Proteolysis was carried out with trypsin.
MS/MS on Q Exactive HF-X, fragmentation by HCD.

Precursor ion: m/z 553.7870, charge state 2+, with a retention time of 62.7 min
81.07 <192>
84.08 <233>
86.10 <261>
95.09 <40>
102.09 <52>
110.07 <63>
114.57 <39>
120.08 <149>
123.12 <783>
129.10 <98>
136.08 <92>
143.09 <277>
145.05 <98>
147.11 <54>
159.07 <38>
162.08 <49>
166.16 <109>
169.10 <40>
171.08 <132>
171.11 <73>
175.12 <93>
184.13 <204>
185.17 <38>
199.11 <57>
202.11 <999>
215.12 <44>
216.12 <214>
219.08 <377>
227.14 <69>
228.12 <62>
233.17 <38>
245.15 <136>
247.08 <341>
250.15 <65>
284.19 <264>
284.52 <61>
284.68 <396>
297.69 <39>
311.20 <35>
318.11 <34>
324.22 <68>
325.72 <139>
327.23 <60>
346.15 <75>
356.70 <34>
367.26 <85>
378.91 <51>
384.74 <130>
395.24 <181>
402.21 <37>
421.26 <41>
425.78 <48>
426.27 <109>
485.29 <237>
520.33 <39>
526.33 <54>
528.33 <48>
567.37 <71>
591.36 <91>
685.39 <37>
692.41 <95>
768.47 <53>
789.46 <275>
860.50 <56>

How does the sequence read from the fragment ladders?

Given a precursor m/z of 553.7870 and a charge of 2+, the neutral mass equals 1105.559 Da.

y-ion series, C-terminus onward, starting at 19.018 (water plus a proton):
y1 175.12: +156.10 = R
y3 421.26: +246.14 = maybe F + V; order not shown
y4 520.33: +99.07 = V
y5 591.36: +71.03 = A
y6 692.41: +101.05 = T
y7 789.46: +97.05 = P
y8 860.50: +71.04 = A
Remaining mass between the last y ion and MH+: 246.07 = maybe D + M; order not shown

Take a proton (1.007) as the start and read the b series from the N-terminus:
b2 247.08: +246.07 = maybe D + M; order not shown
b3 318.11: +71.03 = A

These steps get as far as [246.07]APTAV[246.14]R, leaving the gaps open.

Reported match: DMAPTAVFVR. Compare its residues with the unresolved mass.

DM accounts for the 246.07 gap (calc. 246.067).
FV accounts for the 246.14 gap (calc. 246.137).
The whole peptide comes to 1105.559 Da, against 1105.559 measured.

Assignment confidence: 0.99
Fragment matches: 120.08 imm(F), 175.12 y1, 219.08 a2, 247.08 b2, 318.11 b3, 395.24 y7(2+), 421.26 y3, 520.33 y4, 591.36 y5, 692.41 y6, 789.46 y7, 860.50 y8